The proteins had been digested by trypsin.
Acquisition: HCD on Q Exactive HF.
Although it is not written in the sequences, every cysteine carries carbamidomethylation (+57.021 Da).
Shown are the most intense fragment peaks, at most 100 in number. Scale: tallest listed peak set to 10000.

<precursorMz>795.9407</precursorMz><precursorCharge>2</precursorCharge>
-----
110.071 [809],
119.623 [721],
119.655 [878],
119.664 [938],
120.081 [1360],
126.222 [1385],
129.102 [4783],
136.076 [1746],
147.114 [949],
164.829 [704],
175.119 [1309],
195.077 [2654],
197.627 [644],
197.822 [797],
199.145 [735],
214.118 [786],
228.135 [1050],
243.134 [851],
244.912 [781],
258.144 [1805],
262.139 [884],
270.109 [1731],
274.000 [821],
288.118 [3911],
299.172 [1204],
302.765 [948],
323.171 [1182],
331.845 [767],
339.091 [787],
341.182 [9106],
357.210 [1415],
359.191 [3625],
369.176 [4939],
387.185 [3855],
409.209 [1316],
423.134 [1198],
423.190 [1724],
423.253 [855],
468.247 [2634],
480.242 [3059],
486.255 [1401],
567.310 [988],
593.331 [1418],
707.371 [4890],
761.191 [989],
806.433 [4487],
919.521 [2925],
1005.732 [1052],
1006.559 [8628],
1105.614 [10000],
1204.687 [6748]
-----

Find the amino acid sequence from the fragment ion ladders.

A neutral mass of 1589.867 Da follows from the precursor at m/z 795.9407 with charge 2+.

With water plus a proton (19.018) as the starting point, the y ladder from the C-terminus reads:
y1 147.114: +128.096 = K
y2 262.139: +115.025 = D
y3 409.209: +147.070 = F
y4 480.242: +71.033 = A
y5 593.331: +113.089 = L/I
y6 707.371: +114.040 = N
y7 806.433: +99.062 = V
y8 919.521: +113.088 = L/I
y9 1006.559: +87.038 = S
y10 1105.614: +99.055 = V
y11 1204.687: +99.073 = V
MH+ minus the last y ion: 386.19 = an unread stretch

b ions in order from the N-terminus, measured from a proton (1.007):
b? 288.118: +287.111 = a gap that fits T + W (order open)
b? 387.185: +99.067 = V
b? 486.255: +99.070 = V

These steps get as far as [287.111]VVVSLVNLAFDK, leaving the gaps open. L stands for leucine or isoleucine, which have the same mass.

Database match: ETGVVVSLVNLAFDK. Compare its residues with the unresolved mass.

ETG weighs 287.112, for the gap of 287.111.
Its calculated mass is 1589.866 Da, and the precursor gives 1589.867.

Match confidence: 0.99
Assigned peaks: y(10) 1105.614 | y(9) 1006.559 | y(11) 1204.687 | b(4)-H2O 369.176 | y(6) 707.371 | y(1)-H2O 129.102 | y(7) 806.433 | b(3) 288.118 | b(4) 387.185 | a(4) 359.191 | y(4) 480.242 | y(8) 919.521 | b(5)-H2O 468.247 | internal-TGV 258.144 | b(3)-H2O 270.109 | y(5) 593.331 | internal-TGVV 357.210 | b(5) 486.255 | imm(F) 120.081 | y(3) 409.209 | internal-NLA 299.172 | internal-NL 228.135 | b(6)-H2O 567.310 | y(1) 147.114 | y(2) 262.139 | internal-VN 214.118 | internal-VV 199.145